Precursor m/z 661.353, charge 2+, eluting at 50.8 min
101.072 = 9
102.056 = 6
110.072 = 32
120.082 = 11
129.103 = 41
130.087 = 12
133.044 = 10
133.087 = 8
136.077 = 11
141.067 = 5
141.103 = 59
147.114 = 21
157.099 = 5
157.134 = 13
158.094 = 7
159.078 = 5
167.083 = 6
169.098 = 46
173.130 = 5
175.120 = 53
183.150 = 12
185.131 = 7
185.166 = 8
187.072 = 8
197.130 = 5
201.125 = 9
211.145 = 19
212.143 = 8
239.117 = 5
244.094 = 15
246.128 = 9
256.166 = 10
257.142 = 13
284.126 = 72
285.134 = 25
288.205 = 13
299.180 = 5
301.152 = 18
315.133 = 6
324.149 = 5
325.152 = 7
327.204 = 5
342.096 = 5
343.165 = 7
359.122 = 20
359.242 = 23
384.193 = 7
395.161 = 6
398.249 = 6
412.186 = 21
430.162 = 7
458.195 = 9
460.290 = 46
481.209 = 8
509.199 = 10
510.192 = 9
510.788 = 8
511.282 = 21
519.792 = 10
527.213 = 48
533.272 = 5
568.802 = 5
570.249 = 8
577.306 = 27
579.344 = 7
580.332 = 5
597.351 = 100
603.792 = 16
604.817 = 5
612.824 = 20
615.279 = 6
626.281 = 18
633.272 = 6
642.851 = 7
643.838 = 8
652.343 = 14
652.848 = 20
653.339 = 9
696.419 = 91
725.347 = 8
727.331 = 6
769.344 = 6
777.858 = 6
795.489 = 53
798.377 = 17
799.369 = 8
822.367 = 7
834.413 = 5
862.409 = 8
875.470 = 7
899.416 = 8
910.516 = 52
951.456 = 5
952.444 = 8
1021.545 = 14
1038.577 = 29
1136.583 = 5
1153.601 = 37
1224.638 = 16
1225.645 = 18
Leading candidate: PADQDVVHTALR (almost certain, 99%)
Modifications: none
Chemical formula: C56H92N18O19
Calculated mass: 1320.6786 Da
Intensity explained: 71%
Cleavages seen: 11 of 11
Source protein: Mitochondrial coenzyme A diphosphatase NUDT8 (NUDT8, Q8WV74)
Location: 73-84
Protein's organism: Homo sapiens
Neutral mass: 1320.691 Da
Order not fixed by the main ion series: none
Fragment ions: y1+ = 175.120, y2+ = 288.205, y3+ = 359.242, y4+ = 460.290, y5+ = 597.351, y6+ = 696.419, y7+ = 795.489, y7++ = 398.249, y8+ = 910.516, y9+ = 1038.577, y9++ = 519.792, y10+ = 1153.601, y10++ = 577.306, y11+ = 1224.638, y11++ = 612.824, b2+ = 169.098, b3+ = 284.126, b4+ = 412.186, b5+ = 527.213, b6+ = 626.281, b7+ = 725.347, b8+ = 862.409, y1-NH3+ = 158.094, y5-H2O+ = 579.344, y9-NH3+ = 1021.545, y9-H2O++ = 510.788, y9-NH3++ = 511.282, y10-NH3+ = 1136.583, b4-NH3+ = 395.161, b5-H2O+ = 509.199, b5-NH3+ = 510.192, a2+ = 141.103, a4+ = 384.193, a8+ = 834.413, precursor-H2O++ = 652.343, internal AL-CO = 157.134, internal AD-CO = 159.078, internal AL = 185.131, internal AD = 187.072, internal HT = 239.117, internal DQ = 244.094, internal ADQ = 315.133, internal QDV = 343.165, internal DQD = 359.122, internal ADQD = 430.162, imm(Q) = 101.072, imm(H) = 110.072, precursor-H2O++ iso1 = 652.848, y11+ iso1 = 1225.645

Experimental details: Sample from Homo sapiens. Sample details: method: Q Exactive, LC-MS/MS. For these spectra the fragmentation method was HCD.